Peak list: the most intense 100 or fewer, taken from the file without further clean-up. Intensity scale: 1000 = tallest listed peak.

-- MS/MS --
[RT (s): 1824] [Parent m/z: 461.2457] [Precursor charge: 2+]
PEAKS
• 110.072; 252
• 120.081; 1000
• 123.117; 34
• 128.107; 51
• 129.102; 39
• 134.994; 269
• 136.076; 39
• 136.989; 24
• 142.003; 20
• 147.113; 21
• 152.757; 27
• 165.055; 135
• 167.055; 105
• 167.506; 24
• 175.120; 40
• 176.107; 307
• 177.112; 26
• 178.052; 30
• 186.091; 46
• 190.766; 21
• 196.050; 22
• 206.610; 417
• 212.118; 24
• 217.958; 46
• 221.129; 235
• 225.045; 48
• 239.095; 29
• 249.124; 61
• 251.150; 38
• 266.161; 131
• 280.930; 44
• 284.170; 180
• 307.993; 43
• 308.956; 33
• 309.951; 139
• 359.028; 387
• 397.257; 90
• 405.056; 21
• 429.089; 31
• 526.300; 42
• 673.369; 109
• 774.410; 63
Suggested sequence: FTFELHK [0.99]
Mods: none
Molecular formula: C45H64N10O11
Calculated mass: 920.4756 Da
Precursor mass error: +1.3 ppm
Share of listed intensity explained: 48%
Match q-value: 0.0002
Protein: ABC transporter substrate-binding protein (PFDSM3638_06050, A0A5C0XVN5)
Order taken from the database: none
Assigned peaks: 120.08 [F immonium], 110.07 [H immonium], 221.13 [a2], 284.17 [y2], 266.16 [y2-H2O], 673.37 [y5], 397.26 [y3], 774.41 [y6], 249.12 [b2], 526.30 [y4], 129.10 [y1-H2O], 251.15 [internal LH], 147.11 [y1]

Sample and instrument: Species: Pyrococcus furiosus. Sample details: strain: HisOnly; material: His-tag affinity eluate from cell lysate; genotype: plasmid expressing 6xHis-tag only; treatment: pulldown bait: His-tag only (control); time: 12 hours growth; medium: half-strength SME with yeast extract, peptone, pyruvate; setting: 95 °C, anaerobic. Protease: trypsin. Spectra were acquired on Q Exactive HF.